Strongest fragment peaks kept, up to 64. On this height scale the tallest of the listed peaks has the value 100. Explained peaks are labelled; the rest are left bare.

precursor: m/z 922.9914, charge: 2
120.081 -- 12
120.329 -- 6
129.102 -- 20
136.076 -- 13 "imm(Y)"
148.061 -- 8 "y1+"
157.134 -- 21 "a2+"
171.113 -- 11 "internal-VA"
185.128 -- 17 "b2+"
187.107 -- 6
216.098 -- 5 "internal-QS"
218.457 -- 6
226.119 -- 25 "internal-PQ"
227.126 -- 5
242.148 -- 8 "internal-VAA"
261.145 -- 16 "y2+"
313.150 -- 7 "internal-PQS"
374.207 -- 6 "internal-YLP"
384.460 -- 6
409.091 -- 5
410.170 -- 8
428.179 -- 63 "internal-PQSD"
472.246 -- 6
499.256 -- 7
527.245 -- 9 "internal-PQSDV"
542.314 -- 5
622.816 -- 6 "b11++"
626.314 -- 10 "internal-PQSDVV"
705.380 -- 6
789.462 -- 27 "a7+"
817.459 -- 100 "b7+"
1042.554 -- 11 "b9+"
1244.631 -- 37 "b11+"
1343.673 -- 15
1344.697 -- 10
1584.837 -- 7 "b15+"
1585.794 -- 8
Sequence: ALAERYLPQSDVVAAIE
Certainty: very likely, 90%
Formula: C82H133N21O27; Calculated mass: 1843.9680 Da; Precursor mass error: +0.1 ppm; Intensity explained: 75%

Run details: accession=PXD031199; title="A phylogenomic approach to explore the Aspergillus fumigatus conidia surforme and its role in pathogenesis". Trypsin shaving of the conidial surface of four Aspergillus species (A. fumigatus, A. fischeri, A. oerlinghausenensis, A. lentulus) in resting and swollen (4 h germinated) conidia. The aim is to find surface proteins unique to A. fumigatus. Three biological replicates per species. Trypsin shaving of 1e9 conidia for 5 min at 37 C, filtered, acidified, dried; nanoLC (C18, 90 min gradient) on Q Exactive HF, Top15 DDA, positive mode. Sample details: material: conidial surface peptides (trypsin shaving); medium: potato dextrose agar. The digest was prepared with trypsin. MS/MS acquired on Q Exactive HF.